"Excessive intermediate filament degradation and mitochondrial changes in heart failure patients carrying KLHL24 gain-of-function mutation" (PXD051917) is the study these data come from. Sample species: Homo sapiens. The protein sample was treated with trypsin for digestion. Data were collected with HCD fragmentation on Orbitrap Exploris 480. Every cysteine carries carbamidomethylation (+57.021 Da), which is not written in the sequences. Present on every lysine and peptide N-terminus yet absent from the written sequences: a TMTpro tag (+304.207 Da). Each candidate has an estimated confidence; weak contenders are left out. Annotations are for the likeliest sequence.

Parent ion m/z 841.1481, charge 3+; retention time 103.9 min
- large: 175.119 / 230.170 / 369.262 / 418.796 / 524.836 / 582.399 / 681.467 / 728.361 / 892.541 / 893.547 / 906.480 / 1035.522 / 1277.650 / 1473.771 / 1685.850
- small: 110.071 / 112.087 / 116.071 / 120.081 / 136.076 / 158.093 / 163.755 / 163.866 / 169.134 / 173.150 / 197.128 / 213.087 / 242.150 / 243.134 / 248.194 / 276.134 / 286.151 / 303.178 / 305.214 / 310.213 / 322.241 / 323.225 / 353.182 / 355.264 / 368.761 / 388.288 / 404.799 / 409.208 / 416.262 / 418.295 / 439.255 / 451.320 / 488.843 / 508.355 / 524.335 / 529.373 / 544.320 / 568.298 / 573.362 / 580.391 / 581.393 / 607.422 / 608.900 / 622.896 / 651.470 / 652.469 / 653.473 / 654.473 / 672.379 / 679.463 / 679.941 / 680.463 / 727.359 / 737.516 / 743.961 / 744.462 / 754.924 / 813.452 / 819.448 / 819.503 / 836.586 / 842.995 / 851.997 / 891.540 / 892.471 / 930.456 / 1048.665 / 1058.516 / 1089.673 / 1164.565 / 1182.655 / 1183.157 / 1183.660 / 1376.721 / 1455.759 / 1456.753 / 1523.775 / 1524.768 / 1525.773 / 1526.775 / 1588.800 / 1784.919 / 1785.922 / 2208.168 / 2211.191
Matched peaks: imm. R-NH3 = 112.087, imm. F = 120.081, y1-NH3 = 158.093, int. VP-CO = 169.134, y1 = 175.119, int. VP = 197.128, int. PD = 213.087, int. QL = 242.150, int. LE = 243.134, int. FQ = 276.134, y2-NH3 = 286.151, y2 = 303.178, whole tag = 305.214, int. PVL = 310.213, b1++ = 369.262, int. VPDP = 409.208, y3 = 416.262, b2++ = 418.796, int. PVLE = 439.255, b4++ = 524.836, y4 = 544.320, int. PVLEE = 568.298, b5++ = 573.362, b6++ = 622.896, y5 = 672.379, b1 = 737.516, b8++ = 743.961, b8++ M+1 = 744.462, y6 = 819.448, b2 = 836.586, b10-H2O++ = 842.995, b10++ = 851.997, y7 = 906.480, y8 = 1035.522, b4 = 1048.665, y9 = 1164.565, y10 = 1277.650, y11 = 1376.721, y12-H2O = 1455.759, y12-NH3 = 1456.753, y12 = 1473.771, y13 = 1588.800, y14 = 1685.850, y15 = 1784.919, y15 M+1 = 1785.922
Proposed sequence: KVPDPVLEESFQQLQR (99%)
PTMs: only the fixed ones | Monoisotopic mass: 2520.4197 Da | Mass error: +1.1 ppm | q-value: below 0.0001 | Stretches of unproven order: none